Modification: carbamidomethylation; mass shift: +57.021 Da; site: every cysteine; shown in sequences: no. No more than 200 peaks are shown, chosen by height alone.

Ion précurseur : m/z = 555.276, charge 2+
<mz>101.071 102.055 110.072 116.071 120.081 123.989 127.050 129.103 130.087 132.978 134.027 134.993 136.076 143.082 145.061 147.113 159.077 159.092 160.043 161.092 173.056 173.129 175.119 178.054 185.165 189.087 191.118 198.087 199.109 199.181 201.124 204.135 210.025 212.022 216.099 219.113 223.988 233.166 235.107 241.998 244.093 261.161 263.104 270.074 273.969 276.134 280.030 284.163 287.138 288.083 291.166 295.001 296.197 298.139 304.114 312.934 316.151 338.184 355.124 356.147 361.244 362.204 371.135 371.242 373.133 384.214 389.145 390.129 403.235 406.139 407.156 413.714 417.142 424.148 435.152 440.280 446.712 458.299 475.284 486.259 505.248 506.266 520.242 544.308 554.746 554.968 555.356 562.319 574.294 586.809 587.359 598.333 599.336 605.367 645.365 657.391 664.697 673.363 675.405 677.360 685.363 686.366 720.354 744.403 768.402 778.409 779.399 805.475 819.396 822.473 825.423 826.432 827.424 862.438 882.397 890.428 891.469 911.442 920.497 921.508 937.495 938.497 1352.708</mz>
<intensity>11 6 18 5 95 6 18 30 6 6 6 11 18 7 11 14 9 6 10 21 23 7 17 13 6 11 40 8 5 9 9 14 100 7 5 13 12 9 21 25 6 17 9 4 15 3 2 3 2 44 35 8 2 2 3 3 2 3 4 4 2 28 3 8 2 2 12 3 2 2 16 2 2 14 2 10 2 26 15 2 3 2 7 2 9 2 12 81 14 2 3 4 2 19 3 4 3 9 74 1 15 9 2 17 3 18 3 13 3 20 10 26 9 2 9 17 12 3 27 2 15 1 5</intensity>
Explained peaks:
Imm-F 120.081
y(1)-18 129.103
y(1)-17 130.087
a(2) 145.061
y(1) 147.113
b(2) 173.056
internal-ASG-18 198.087
y(2) 204.135
internal-ASG 216.099
b(3)-18 270.074
b(3) 288.083
y(3) 291.166
y(4) 362.204
a(4) 407.156
b(4)-18 417.142
b(4) 435.152
y(5) 475.284
y(6)-18 544.308
y(6) 562.319
y(7)-18 657.391
y(7) 675.405
b(8) 819.396
y(8) 822.473
y(9) 937.495
y(9) isotope 938.497
Call: GDDFLSLASGK
P(correct): 0.99
Next best: n/a
Modified residues: none; Elemental formula: C48H76N12O18; Matched intensity: 37%; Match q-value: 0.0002; Taxon: Acanthamoeba castellanii; Observed mass: 1108.537 Da; Residues whose order the peaks leave open: G1-D2

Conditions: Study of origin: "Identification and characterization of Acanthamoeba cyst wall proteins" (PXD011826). The origin of the sample is Acanthamoeba castellanii str. Neff. Experimental condition: strain: Neff; material: purified mature cyst walls. The proteins were cleaved with trypsin.